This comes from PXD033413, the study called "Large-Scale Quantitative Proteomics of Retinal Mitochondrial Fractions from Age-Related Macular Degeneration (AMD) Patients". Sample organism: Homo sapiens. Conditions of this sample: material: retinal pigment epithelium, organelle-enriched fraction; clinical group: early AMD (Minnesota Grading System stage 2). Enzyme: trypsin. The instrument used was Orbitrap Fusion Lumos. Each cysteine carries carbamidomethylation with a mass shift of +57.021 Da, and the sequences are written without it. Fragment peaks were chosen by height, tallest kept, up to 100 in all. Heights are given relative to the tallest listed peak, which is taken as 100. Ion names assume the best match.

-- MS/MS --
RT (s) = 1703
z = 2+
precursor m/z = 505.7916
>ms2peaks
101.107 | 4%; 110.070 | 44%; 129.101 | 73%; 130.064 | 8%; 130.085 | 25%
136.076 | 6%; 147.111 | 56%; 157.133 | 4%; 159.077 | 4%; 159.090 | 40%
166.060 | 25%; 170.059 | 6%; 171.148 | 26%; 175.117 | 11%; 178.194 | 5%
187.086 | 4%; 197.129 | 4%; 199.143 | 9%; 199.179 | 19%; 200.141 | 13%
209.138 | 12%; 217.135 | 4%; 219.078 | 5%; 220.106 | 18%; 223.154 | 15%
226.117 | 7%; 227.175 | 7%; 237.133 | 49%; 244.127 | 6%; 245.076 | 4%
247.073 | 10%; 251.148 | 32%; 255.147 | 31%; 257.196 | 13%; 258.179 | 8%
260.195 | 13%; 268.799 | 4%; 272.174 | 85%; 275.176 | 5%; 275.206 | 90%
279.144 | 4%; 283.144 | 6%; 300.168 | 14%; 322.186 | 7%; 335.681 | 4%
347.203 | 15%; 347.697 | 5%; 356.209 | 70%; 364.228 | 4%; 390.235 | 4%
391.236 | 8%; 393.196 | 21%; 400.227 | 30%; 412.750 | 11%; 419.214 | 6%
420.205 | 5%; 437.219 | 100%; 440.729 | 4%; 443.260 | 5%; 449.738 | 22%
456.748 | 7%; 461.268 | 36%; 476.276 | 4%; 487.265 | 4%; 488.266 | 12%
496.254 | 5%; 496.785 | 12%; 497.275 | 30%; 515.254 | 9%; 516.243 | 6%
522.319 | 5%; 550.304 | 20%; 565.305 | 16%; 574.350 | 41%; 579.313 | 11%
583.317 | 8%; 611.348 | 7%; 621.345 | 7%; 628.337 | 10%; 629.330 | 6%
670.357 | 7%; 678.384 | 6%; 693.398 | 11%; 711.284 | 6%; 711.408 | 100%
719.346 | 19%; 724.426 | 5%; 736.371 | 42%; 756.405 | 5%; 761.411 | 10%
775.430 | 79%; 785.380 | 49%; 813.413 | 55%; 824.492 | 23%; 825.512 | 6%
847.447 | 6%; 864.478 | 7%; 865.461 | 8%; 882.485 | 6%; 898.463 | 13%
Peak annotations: 147.11 [y1 +K], 275.21 [y2 +K], 390.24 [y3 +D], 461.27 [y4 +A], 574.35 [y5 +I], 711.41 [y6 +H], 356.21 [y6++], 824.49 [y7 +L], 412.75 [y7++], 300.17 [b2 +WL], 550.30 [b4 +HI], 621.35 [b5 +A], 736.37 [b6 +D], 129.10 [y1-H2O], 130.09 [y1-NH3], 257.20 [y2-H2O], 258.18 [y2-NH3], 443.26 [y4-H2O], 693.40 [y6-H2O], 347.20 [y6-H2O++], 347.70 [y6-NH3++], 419.21 [b3-H2O], 847.45 [b7-NH3], 272.17 [a2], 496.79 [precursor-H2O++], 497.28 [precursor-NH3++], 223.15 [internal-LH-CO], 244.13 [internal-DK], 251.15 [internal-LH], 322.19 [internal-HIA], 364.23 [internal-LHI], 101.11 [immonium K], 110.07 [immonium H], 159.09 [immonium W]
Match: WLHIADKK
Match probability: 99%
Error: -2.2 ppm
Intensity explained: 51%
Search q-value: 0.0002
Protein: Retinoid isomerohydrolase (RPE65, Q16518)
Location: 288-295
Precursor neutral mass: 1009.569 Da
Termini: one end was not made by the enzyme
Residues the ladder does not order: none